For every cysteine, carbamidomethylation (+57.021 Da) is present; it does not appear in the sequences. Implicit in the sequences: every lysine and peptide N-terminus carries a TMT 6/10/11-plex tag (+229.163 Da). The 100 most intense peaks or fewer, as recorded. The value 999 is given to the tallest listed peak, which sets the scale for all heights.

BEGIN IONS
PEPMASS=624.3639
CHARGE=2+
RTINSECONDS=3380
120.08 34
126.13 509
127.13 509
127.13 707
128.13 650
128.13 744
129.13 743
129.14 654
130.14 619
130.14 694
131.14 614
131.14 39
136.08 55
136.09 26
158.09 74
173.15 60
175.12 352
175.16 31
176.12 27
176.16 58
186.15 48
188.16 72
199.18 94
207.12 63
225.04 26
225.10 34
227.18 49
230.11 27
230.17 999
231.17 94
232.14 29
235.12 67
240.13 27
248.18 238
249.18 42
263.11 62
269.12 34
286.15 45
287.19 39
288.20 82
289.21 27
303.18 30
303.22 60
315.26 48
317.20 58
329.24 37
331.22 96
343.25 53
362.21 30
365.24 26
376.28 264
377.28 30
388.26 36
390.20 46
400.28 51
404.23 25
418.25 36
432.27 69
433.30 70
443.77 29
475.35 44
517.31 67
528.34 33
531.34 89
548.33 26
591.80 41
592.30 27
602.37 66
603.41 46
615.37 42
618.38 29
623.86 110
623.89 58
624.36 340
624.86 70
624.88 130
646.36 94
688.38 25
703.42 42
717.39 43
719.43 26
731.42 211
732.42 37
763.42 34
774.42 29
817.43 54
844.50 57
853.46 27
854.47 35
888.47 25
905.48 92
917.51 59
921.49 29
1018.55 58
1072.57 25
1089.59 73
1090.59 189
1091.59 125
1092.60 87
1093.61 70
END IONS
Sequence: TTVAELTQR (0.99)
PTMs: only the fixed ones | Theoretical neutral mass: 1246.7084 Da | Explained intensity: 71% | Cleavages seen: 8 of 8 | Protein match: Plectin (Plec, Q9QXS1) | Position in protein: 2821-2829 | Species: Mus musculus | Stretches of unproven order: none
Peak assignments:
ion	m/z
y1	175.12
y2	303.18
y3	404.23
y4	517.31
y6	717.39
y8	917.51
b1	331.22
b2	432.27
b3	531.34
b4	602.37
b5	731.42
b6	844.50
y1-NH3	158.09
y2-NH3	286.15
a1	303.22
a5	703.42
precursor²⁺	624.36
tag ion	230.17
reporter	126.13
reporter	127.13
reporter	127.13
reporter	128.13
reporter	128.13
reporter	129.13
reporter	129.14
reporter	130.14
reporter	130.14
reporter	131.14
reporter	131.14
y1 isotope	176.12
tag ion isotope	231.17
b5 isotope	732.42

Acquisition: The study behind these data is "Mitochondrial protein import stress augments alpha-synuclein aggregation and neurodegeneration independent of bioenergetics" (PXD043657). The sample was sourced from Mus musculus. Sample conditions: material: spinal cord, Triton X-100 insoluble fraction; extract: 0.5% Triton X-100 insoluble fraction. For digestion, trypsin was used. These spectra were measured on Orbitrap Fusion Lumos.